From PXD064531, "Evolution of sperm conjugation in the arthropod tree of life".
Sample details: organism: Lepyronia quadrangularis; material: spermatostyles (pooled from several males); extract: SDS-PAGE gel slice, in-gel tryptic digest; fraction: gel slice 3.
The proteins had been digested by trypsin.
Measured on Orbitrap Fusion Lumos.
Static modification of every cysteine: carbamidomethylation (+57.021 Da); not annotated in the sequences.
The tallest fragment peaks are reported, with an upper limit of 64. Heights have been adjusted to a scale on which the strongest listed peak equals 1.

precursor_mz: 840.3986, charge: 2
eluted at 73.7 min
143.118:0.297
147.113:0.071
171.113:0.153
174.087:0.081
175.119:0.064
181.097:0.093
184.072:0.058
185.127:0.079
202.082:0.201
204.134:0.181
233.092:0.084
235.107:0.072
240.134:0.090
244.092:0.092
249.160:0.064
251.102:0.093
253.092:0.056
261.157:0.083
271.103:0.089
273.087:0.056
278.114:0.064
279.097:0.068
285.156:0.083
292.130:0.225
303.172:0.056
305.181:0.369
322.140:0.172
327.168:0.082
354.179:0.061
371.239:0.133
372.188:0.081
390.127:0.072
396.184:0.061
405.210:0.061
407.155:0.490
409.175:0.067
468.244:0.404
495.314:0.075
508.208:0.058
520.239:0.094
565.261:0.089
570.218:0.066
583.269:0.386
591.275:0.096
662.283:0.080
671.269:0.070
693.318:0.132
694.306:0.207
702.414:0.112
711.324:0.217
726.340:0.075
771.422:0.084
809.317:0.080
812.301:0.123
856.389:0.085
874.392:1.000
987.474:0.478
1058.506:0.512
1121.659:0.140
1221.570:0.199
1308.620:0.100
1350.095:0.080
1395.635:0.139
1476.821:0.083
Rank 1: GLNSSYAIYQN(deam)YTGK
Probability: 0.99
Molecular formula: C75H110N18O26
Matched intensity: 76%
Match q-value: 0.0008
From protein: Acetohydroxy-acid reductoisomerase (g.7066, A0A1B6FVA0)
Residues whose order the peaks leave open: G1-L2
Fragment matches:
- y1, 147.113
- y2, 204.134
- y3, 305.181
- y4, 468.244
- y5, 583.269
- y6, 711.324
- y7, 874.392
- y8, 987.474
- y9, 1058.506
- y10, 1221.570
- y11, 1308.620
- y12, 1395.635
- b2, 171.113
- b3, 285.156
- b4, 372.188
- b7, 693.318
- y5-H2O, 565.261
- y6-NH3, 694.306
- y7-H2O, 856.389
- b4-H2O, 354.179
- a2, 143.118
- int. NS-CO, 174.087
- int. NS-H2O, 184.072
- int. AI, 185.127
- int. NS, 202.082
- int. SY-H2O, 233.092
- int. YA, 235.107
- int. QN(deam), 244.092
- int. SY, 251.102
- int. N(deam)Y, 279.097
- int. YQ, 292.130
- int. SYA, 322.140
- int. IYQ, 405.210
- int. YQN(deam), 407.155
- int. IYQN(deam), 520.239
- int. YQN(deam)Y, 570.218